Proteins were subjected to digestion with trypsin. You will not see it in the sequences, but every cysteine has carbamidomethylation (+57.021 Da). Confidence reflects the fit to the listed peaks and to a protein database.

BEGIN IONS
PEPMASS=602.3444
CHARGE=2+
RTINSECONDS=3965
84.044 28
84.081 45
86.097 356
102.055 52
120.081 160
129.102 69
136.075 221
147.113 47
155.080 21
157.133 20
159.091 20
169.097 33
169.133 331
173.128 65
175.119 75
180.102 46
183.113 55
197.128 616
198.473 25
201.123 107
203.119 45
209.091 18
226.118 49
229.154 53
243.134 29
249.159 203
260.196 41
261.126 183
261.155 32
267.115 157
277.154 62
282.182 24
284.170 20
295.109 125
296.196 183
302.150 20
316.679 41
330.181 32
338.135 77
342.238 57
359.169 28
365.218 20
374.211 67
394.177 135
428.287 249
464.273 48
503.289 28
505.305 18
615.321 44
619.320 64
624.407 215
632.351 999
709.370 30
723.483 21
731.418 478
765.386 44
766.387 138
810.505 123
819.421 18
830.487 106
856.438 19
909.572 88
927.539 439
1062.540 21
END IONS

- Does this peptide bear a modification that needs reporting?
  Yes. The peptide carries the following: oxidation on M1.

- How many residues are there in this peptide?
  The peptide has 11 residues.

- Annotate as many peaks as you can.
  147.11 [y1+], 260.20 [y2+], 428.29 [y4+], 624.41 [y6+], 723.48 [y7+], 810.51 [y8+], 909.57 [y9+], 295.11 [b2+], 394.18 [b3+], 129.10 [y1-H2O+], 330.18 [b3-CH4SO+], 267.12 [a2+], 282.18 [int(PAL)], 296.20 [int(VPV)], 365.22 [int(PVPA)], 84.08 [K-NH3 immonium], 86.10 [L/I immonium], 120.08 [F immonium]

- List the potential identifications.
  M(ox)FVSVPVPALK [0.99]

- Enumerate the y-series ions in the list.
  y1, y2, y4, y6, y7, y8 and y9.